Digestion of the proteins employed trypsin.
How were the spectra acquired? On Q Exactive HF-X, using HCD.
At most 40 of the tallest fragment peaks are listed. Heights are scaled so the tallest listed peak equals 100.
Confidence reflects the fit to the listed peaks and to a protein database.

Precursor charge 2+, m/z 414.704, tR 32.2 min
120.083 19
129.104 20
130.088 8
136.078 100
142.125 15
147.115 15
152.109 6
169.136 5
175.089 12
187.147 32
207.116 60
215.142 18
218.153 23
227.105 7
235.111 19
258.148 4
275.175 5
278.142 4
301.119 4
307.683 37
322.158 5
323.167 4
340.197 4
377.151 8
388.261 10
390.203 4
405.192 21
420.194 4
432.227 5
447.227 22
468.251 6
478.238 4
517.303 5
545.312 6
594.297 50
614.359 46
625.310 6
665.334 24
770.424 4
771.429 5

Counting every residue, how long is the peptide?
Number of residues: 8.

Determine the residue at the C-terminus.
K = lysine.

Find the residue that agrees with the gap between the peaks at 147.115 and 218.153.
With a residue mass of 71.037, alanine (A) matches the gap of 71.038.

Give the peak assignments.
120.083 → F immonium
129.104 → y1-H2O+
130.088 → y1-NH3+
136.078 → Y immonium
147.115 → y1+
207.116 → a2+
218.153 → y2+
235.111 → b2+
301.119 → int. GGDA
377.151 → int. FGGD
390.203 → y4+
447.227 → y5+
594.297 → y6+
665.334 → y7+

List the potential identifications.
{"YAFGGDAK": "high"}

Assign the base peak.
The peak at m/z 136.078 comes from Y immonium, that is, the immonium ion of tyrosine.

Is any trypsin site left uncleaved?
None were missed.

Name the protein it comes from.
Dipeptidase PepV (pepV, A0AAW9K5N3, Carnobacterium maltaromaticum), residues 289 to 296.